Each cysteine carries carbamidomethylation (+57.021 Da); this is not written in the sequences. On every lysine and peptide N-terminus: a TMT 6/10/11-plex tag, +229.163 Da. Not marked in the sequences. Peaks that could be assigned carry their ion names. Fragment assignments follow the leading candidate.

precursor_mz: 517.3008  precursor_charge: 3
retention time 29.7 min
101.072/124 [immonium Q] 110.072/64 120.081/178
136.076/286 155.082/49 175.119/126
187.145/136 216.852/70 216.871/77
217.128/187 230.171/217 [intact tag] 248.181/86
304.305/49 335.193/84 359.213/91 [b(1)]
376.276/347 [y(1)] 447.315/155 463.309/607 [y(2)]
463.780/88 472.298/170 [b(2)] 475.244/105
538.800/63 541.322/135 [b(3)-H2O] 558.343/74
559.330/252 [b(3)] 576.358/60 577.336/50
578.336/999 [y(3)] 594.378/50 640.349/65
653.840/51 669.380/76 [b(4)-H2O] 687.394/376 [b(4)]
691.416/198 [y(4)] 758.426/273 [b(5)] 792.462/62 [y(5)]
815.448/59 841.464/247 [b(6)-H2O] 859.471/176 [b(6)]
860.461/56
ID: ELSQATIDSK (confidence 99%)
Error: +2.6 ppm; Matched intensity: 66%; Bond coverage: 9 of 9; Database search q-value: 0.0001; Protein match: Phospholipase A-2-activating protein (Plaa, P54319); Protein positions: 316-325; Precursor neutral mass: 1548.881 Da; Stretches of unproven order: none

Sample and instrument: The origin of the sample is Rattus norvegicus. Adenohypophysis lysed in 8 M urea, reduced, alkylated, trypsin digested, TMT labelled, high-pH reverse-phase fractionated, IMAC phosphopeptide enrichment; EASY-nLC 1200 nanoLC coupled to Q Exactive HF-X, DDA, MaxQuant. Sample conditions: material: adenohypophysis; multiplexed conditions: negative control and GnRH (gonadorelin) treated. Enzyme: trypsin. These are HCD spectra.